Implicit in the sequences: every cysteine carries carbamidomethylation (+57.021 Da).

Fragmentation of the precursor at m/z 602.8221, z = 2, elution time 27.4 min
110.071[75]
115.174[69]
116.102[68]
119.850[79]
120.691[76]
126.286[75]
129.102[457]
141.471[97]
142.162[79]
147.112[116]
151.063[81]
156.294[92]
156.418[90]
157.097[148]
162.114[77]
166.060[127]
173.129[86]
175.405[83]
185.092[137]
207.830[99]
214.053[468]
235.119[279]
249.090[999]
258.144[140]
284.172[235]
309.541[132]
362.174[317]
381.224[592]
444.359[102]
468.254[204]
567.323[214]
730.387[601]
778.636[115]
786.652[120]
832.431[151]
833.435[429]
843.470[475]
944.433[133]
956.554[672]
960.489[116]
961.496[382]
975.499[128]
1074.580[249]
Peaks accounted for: 249.090 -> b2, 956.554 -> y8, 730.387 -> y6, 381.224 -> y3, 843.470 -> y7, 129.102 -> y1-H2O, 362.174 -> b3, 235.119 -> int(PH), 284.172 -> y2, 567.323 -> y5, 468.254 -> y4, 185.092 -> b2-CH4SO, 147.112 -> y1, 110.071 -> immonium H
Best candidate: TM(+15.99)ILYVSPHK
Certainty: secure
PTMs: oxidation on M2 | Molecular formula: C55H89N13O15S | Mass error: -2.1 ppm | Matched intensity: 57% | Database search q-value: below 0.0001 | Protein match: Ribosomal RNA small subunit methyltransferase I (rsmI, A5FMF1) | Neutral mass: 1203.630 Da | Stretches of unproven order: T1-M2

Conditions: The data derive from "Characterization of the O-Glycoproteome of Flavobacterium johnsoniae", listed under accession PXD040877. The sample analysed here came from Flavobacterium johnsoniae UW101. Experimental condition: strain: UW101; extract: SDS-PAGE gel bands, trypsin digest. Enzymatic digestion was performed using trypsin. Acquisition was done on Orbitrap Fusion Lumos.